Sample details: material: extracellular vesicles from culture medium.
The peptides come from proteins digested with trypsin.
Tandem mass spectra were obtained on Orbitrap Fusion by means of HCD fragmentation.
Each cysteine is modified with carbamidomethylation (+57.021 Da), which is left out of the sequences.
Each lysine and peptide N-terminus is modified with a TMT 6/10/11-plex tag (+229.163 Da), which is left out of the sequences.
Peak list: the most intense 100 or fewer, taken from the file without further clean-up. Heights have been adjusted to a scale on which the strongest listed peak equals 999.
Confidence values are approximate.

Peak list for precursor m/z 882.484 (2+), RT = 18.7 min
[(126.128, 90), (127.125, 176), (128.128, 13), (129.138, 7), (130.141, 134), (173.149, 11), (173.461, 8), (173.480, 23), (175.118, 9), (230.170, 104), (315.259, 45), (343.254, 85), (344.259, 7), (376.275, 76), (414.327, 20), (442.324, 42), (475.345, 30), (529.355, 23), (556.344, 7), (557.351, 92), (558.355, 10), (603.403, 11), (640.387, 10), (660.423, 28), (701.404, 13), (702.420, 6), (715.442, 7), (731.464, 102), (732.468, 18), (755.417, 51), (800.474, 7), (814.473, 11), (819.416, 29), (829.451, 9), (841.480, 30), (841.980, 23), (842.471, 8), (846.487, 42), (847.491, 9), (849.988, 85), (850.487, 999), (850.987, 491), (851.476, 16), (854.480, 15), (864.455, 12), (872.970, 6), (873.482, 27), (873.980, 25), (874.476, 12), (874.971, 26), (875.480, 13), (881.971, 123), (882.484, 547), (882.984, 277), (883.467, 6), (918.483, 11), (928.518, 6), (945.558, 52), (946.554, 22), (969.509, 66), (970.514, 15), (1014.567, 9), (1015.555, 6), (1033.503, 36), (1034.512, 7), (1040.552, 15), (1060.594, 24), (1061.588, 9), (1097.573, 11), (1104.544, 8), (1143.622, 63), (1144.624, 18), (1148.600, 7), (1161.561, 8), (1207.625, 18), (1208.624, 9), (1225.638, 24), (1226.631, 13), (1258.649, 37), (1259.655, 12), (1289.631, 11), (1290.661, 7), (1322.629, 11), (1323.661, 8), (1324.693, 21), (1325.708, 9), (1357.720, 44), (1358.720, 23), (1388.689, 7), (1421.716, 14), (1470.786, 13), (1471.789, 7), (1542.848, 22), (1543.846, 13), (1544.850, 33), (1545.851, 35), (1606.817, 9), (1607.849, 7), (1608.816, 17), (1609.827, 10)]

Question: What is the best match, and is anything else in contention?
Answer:
* IVDM(ox)DVDAGQVK [0.99]

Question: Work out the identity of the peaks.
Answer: 126.128 reporter ion, 127.125 reporter ion, 128.128 reporter ion, 129.138 reporter ion, 130.141 reporter ion, 230.170 intact tag, 315.259 a1, 343.254 b1, 344.259 b1 M+1, 376.275 y1, 414.327 a2, 442.324 b2, 475.345 y2, 529.355 a3, 557.351 b3, 558.355 b3 M+1, 603.403 y3, 640.387 b4-CH4SO, 660.423 y4, 731.464 y5, 732.468 y5 M+1, 755.417 b5-CH4SO, 819.416 b5, 829.451 y6-NH3, 846.487 y6, 847.491 y6 M+1, 850.487 parent-CH4SO(2+), 850.987 parent-CH4SO(2+) M+1, 854.480 b6-CH4SO, 873.482 parent-H2O(2+), 873.980 parent-H2O(2+) M+1, 874.476 parent-H2O(2+) M+2, 882.484 parent(2+), 882.984 parent(2+) M+1, 918.483 b6, 928.518 y7-NH3, 945.558 y7, 946.554 y7 M+1, 969.509 b7-CH4SO, 970.514 b7-CH4SO M+1, 1033.503 b7, 1034.512 b7 M+1, 1040.552 b8-CH4SO, 1060.594 y8, 1061.588 y8 M+1, 1097.573 b9-CH4SO, 1104.544 b8, 1143.622 y9-CH4SO, 1144.624 y9-CH4SO M+1, 1161.561 b9, 1207.625 y9, 1208.624 y9 M+1, 1258.649 y10-CH4SO, 1259.655 y10-CH4SO M+1, 1289.631 b10, 1324.693 b11-CH4SO, 1325.708 b11-CH4SO M+1, 1357.720 y11-CH4SO, 1358.720 y11-CH4SO M+1, 1388.689 b11, 1421.716 y11

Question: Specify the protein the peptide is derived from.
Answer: Kinesin-like protein FLA10 (FLA10, P46869), residues 32 to 43; the same sequence is also encoded elsewhere (other genes: 1).